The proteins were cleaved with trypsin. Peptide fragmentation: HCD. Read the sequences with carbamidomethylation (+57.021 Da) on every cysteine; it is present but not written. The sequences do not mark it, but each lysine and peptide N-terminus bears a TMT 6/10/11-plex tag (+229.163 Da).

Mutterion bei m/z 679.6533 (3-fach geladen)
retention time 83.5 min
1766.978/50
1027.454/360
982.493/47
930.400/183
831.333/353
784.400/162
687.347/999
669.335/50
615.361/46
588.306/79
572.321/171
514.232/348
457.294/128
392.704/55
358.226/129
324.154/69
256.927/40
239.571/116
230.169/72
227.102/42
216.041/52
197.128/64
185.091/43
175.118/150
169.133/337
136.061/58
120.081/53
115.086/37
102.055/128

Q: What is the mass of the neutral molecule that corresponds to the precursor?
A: A neutral mass of 2035.938 Da follows from (m/z − 1.00728) × 3.

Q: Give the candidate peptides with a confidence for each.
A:
1. QVDDPPEPVY(+79.97)ANVER, probability 0.99

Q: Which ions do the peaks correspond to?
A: 687.35: b4; 1027.45: y8; 831.33: y6; 514.23: y8²⁺; 169.13: int(PV-CO); 930.40: y7; 572.32: b3; 784.40: b5; 175.12: y1; 358.23: b1; 102.06: immonium E; 457.29: b2; 588.31: y5; 230.17: whole tag; 324.15: int(PPE); 197.13: int(PV); 216.04: immonium Y(ph); 669.34: b4-H2O; 227.10: int(PE)

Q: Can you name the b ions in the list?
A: b1, b2, b3, b4 and b5.

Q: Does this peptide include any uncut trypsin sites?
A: Zero.

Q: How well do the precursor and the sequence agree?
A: Calculated m/z 679.6558 implies an error of -3.6 ppm.

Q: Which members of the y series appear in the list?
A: y1, y5, y6, y7 and y8.